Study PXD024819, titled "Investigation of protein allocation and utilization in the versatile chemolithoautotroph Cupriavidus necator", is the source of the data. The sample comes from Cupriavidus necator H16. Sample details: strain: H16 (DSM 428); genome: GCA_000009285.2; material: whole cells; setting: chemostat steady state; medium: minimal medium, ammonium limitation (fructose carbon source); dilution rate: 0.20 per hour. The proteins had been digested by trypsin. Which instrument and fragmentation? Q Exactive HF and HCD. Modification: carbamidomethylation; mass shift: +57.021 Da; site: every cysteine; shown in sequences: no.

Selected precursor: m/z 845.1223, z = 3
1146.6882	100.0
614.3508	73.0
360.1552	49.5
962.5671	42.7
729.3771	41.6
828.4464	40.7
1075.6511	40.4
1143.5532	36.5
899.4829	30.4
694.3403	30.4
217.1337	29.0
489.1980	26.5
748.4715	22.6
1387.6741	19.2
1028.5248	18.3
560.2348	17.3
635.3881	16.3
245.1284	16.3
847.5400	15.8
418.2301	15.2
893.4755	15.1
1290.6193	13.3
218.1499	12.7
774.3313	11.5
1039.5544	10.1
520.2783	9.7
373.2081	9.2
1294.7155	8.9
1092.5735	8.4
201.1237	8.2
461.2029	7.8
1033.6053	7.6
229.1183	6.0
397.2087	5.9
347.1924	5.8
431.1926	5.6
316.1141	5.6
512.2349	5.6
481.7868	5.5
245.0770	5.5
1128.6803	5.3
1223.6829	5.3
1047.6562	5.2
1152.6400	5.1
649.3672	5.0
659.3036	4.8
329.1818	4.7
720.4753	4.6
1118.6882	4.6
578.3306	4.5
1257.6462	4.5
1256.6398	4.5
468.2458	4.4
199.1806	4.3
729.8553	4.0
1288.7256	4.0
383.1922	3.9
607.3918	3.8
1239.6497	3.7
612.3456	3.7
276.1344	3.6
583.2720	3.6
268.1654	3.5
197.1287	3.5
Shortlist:
- TGLLLHIVDLAPFDEAVDPVAEAK	secure
Mods: none | Molecular formula: C116H185N27O36 | Precursor error: -1.0 ppm | Cleavages seen: 16 of 23 | Stretches of unproven order: T1-H6, P19-V20, A23-K24
Peak identities:
* 197.1287 = PV internal
* 201.1237 = y2-NH3
* 217.1337 = PF-CO internal
* 218.1499 = y2
* 229.1183 = DL internal
* 245.0770 = DE internal
* 245.1284 = PF internal
* 268.1654 = PVA internal
* 316.1141 = DEA internal
* 329.1818 = y3-H2O
* 347.1924 = y3
* 360.1552 = PFD internal
* 383.1922 = AVDP internal
* 397.2087 = DLAP internal
* 418.2301 = y4
* 431.1926 = APFD internal
* 468.2458 = PVAEA internal
* 481.7868 = b9^2
* 489.1980 = PFDE internal
* 560.2348 = PFDEA internal
* 607.3918 = a6
* 614.3508 = y6
* 635.3881 = b6
* 659.3036 = PFDEAV internal
* 694.3403 = y13^2
* 720.4753 = a7
* 729.3771 = y7
* 729.8553 = y14^2
* 748.4715 = b7
* 828.4464 = y8
* 847.5400 = b8
* 899.4829 = y9
* 962.5671 = b9
* 1028.5248 = y10
* 1047.6562 = a10
* 1075.6511 = b10
* 1118.6882 = a11
* 1128.6803 = b11-H2O
* 1143.5532 = y11
* 1146.6882 = b11
* 1290.6193 = y12
* 1387.6741 = y13
Probably co-isolated: LILSGFHEAALAAFGAAPYIFPEK, charge 3, m/z 845.12; its peaks: y3 373.2081, y4 520.2783, y7 893.4755, b10 1039.5544, y10 1092.5735, b11 1152.6400, b12 1223.6829, b13 1294.7155